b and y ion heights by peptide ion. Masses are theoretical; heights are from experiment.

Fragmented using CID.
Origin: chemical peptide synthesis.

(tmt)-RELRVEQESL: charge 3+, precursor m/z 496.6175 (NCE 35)
193.639	27	b1++
219.134	189	y2+
258.161	81	b2++
392.753	189	b4++
430.727	54	y7++
442.287	54	b5++
476.235	81	y4+
487.269	27	y8++
506.809	432	b6++
515.314	54	b2+
570.838	297	b7++
605.278	27	y5+
628.398	27	b3+
635.359	756	b8++
678.875	999	b9++
973.531	27	y8+

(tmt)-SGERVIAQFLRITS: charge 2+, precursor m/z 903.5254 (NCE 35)
317.202	33	b1+
374.224	22	b2+
432.751	11	y7++
471.782	89	b7++
476.283	44	y4+
503.266	133	b3+
524.811	11	y9++
535.811	55	b8++
574.345	22	y10++
589.367	55	y5+
609.346	89	b9++
652.396	222	y11++
659.367	155	b4+
665.888	166	b10++
716.917	55	y12++
736.435	166	y6+
743.938	511	b11++
745.428	144	y13++
758.436	122	b5+
800.480	266	b12++
851.004	999	b13++
864.494	233	y7+
871.520	766	b6+
935.531	122	y8+
942.557	89	b7+
1048.615	111	y9+
1070.616	78	b8+
1147.683	166	y10+
1217.684	67	b9+
1303.784	89	y11+
1330.768	100	b10+

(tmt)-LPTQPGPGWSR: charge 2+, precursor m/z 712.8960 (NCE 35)
343.254	340	b1+
541.355	40	b3+
602.305	30	y5+
659.326	20	y6+
669.413	190	b4+
756.379	270	y7+
823.488	40	b6+
884.437	20	y8+
977.562	20	b8+
985.485	20	y9+
1082.538	999	y10+
1163.641	20	b9+
1250.673	20	b10+

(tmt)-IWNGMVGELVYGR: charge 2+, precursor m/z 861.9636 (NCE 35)
343.254	370	b1+
395.204	90	y3+
494.272	100	y4+
529.334	170	b2+
607.356	420	y5+
643.377	230	b3+
700.398	180	b4+
736.399	40	y6+
793.420	310	y7+
831.438	410	b5+
892.489	200	y8+
930.507	300	b6+
987.528	80	b7+
1023.529	100	y9+
1080.551	400	y10+
1116.571	460	b8+
1194.594	390	y11+
1229.655	220	b9+
1328.723	240	b10+
1380.673	999	y12+
1491.787	50	b11+
1548.808	90	b12+

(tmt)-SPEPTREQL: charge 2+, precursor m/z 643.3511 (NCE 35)
317.202	346	b1+
449.253	141	b6++
513.775	141	b7++
543.298	704	b3+
545.304	26	y4+
577.804	384	b8++
741.398	77	b5+
743.405	730	y6+
872.447	13	y7+
969.500	999	y8+
1026.542	13	b7+

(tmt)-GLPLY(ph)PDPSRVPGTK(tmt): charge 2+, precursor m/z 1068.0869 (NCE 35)
376.276	170	y1+
400.276	809	b2+
477.323	50	y2+
497.328	40	b3+
534.345	60	y3+
535.830	60	y8++
610.413	230	b4+
631.398	999	y4+
641.869	40	y10++
703.358	30	b10++
730.466	230	y5+
752.892	30	b11++
763.384	30	y11++
819.926	140	y12++
829.929	50	b13++
853.442	729	b5+
868.453	440	y13++
880.453	20	b14++
886.567	130	y6+
924.995	60	y14++
950.495	40	b6+
973.599	50	y7+
1070.652	230	y8+
1185.679	20	y9+
1249.607	20	b9+
1282.732	360	y10+
1405.708	130	b10+
1504.776	639	b11+
1525.761	50	y11+
1601.829	10	b12+
1638.845	100	y12+
1735.898	240	y13+
1759.898	30	b14+
1848.982	10	y14+

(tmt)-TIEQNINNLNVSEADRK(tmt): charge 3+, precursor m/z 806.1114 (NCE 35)
266.692	877	y2++
331.218	244	b1+
359.724	292	y4++
376.276	268	y1+
424.245	24	y5++
444.302	317	b2+
467.761	49	y6++
517.296	122	y7++
532.377	341	y2+
573.345	560	b3+
574.317	292	y8++
630.859	268	y9++
647.404	49	y3+
687.881	171	y10++
701.403	439	b4+
718.441	171	y4+
744.902	366	y11++
801.444	146	y12++
815.446	463	b5+
847.484	73	y5+
858.466	414	y13++
922.495	560	y14++
928.530	366	b6+
934.516	439	y6+
987.016	560	y15++
1021.029	317	b16++
1033.584	97	y7+
1042.573	195	b7+
1043.558	999	y16++
1147.627	292	y8+
1156.616	122	b8+
1260.711	73	y9+
1269.700	146	b9+
1374.754	49	y10+
1383.743	97	b10+
1488.797	73	y11+
1698.886	73	b13+
1884.950	341	b15+

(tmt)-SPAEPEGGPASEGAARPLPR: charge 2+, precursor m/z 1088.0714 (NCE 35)
317.202	60	b1+
385.256	10	y3+
482.309	200	y4+
485.292	110	b3+
614.335	679	b4+
638.410	20	y5+
668.360	200	y14++
711.387	40	b5+
732.881	20	y15++
780.484	20	y7+
781.408	999	y16++
837.505	460	y8+
840.430	460	b6+
847.421	60	b16++
895.947	30	b17++
897.452	100	b7+
929.974	519	y19++
952.489	50	b18++
954.473	110	b8+
966.548	40	y9+
1001.016	160	b19++
1051.526	30	b9+
1053.580	40	y10+
1122.563	70	b10+
1124.617	20	y11+
1209.595	20	b11+
1221.670	70	y12+
1278.691	40	y13+
1335.713	370	y14+
1338.637	300	b12+
1464.755	20	y15+
1466.696	30	b14+
1537.733	20	b15+
1561.808	400	y16+
1693.834	120	b16+
1903.971	30	b18+

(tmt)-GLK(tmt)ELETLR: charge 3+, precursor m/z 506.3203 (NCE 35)
175.119	170	y1+
287.192	20	b1+
288.203	30	y2+
379.270	90	b3++
389.251	280	y3+
400.276	20	b2+
443.792	390	b4++
518.293	30	y4+
559.343	60	y7++
564.855	999	b6++
615.379	959	b7++
631.377	170	y5+
671.921	480	b8++
760.420	20	y6+

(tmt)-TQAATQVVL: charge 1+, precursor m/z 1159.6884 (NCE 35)
331.218	10	b1+
459.276	140	b2+
530.314	220	b3+
601.351	300	b4+
701.419	30	y7+
702.398	270	b5+
829.478	20	y8+
830.457	709	b6+
929.525	999	b7+
1028.594	509	b8+

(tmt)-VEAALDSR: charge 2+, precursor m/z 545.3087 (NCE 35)
175.119	30	y1+
245.635	40	y4++
262.151	749	y2+
329.239	20	b1+
377.178	30	y3+
458.281	40	b2+
529.318	30	b3+
600.355	60	b4+
632.336	20	y6+
713.440	70	b5+
761.379	20	y7+
828.466	999	b6+
915.498	20	b7+

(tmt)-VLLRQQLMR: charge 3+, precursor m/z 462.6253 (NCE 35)
175.119	244	y1+
274.155	58	y4++
306.159	105	y2+
329.239	197	b1+
338.184	23	y5++
356.258	337	b4++
416.235	35	y6++
419.243	186	y3+
420.287	128	b5++
442.323	488	b2+
472.777	46	y7++
484.316	337	b6++
529.319	221	y8++
540.858	511	b7++
547.302	139	y4+
555.407	209	b3+
606.378	999	b8++
675.361	197	y5+
711.508	12	b4+

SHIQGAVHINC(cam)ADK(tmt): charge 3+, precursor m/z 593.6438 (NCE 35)
225.098	270	b2+
338.182	200	b3+
361.689	20	y4++
376.276	110	y1+
415.717	210	b8++
418.710	20	y5++
466.241	70	b4+
472.259	50	b9++
475.252	40	y6++
491.303	110	y2+
523.262	10	b5+
529.281	120	b10++
543.782	150	y7++
562.340	140	y3+
609.296	50	b11++
628.835	40	y9++
644.814	40	b12++
657.345	320	y10++
693.368	70	b7+
702.328	40	b13++
721.375	240	y11++
722.370	140	y4+
777.917	999	y12++
830.427	50	b8+
836.413	190	y5+
943.511	20	b9+
949.497	40	y6+
1086.556	30	y7+